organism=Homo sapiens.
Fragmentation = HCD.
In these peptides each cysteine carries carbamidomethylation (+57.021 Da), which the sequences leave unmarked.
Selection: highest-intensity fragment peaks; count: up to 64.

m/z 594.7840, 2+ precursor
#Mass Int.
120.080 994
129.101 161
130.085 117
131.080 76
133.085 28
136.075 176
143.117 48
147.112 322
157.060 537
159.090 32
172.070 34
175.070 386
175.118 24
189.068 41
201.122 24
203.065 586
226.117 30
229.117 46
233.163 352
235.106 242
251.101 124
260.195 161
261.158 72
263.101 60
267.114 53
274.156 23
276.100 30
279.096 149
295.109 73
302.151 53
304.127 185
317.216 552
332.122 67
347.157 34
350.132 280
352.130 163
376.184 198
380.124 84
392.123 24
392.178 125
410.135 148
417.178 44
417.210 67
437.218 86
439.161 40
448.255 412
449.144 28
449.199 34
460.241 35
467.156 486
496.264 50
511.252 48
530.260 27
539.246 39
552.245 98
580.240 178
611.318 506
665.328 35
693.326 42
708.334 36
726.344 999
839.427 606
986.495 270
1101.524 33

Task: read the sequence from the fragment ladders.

A precursor at m/z 594.7840 with charge 2+ means a neutral mass of 1187.553 Da.

The y ions, taken from the C-terminus, build up from water plus a proton (19.018):
y1 147.112: +128.094 = K
y2 260.195: +113.083 = L/I
y3 317.216: +57.021 = G
y4 448.255: +131.039 = M
y5 611.318: +163.063 = Y
y6 726.344: +115.026 = D
y7 839.427: +113.083 = L/I
y8 986.495: +147.068 = F
y9 1101.524: +115.029 = D
From the end of the y ladder to the whole peptide (MH+): 87.04 = S

b series from the N-terminal end, starting value H+ (1.007):
b2 203.065: +202.058 = a gap that fits A + M, or D + S (order open)
b3 350.132: +147.067 = F

The peptide SDFLDYMGIK is the match, with a theoretical mass of 1187.553 Da. These steps cannot tell L from I.

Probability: 99%
Fragment ions: y6+ = 726.344; immonium F = 120.080; y7+ = 839.427; b2+ = 203.065; y3+ = 317.216; y5+ = 611.318; internal DYMG = 467.156; y4+ = 448.255; a2+ = 175.070; internal FL-CO = 233.163; y1+ = 147.112; b3+ = 350.132; y8+ = 986.495; internal DF-CO = 235.106; internal DFL = 376.184; immonium Y = 136.075; internal YMG = 352.130; y1-H2O+ = 129.101; y2+ = 260.195; internal DY = 279.096; internal DYM = 410.135; internal LDY = 392.178; internal DY-CO = 251.101; y1-NH3+ = 130.085; internal YM = 295.109; internal FL = 261.158; b3-H2O+ = 332.122; internal DF = 263.101; internal YM-CO = 267.114; internal MGI = 302.151; internal LD = 229.117; internal MG = 189.068; internal FLDY = 539.246; y6-H2O+ = 708.334; y9+ = 1101.524; internal LD-CO = 201.122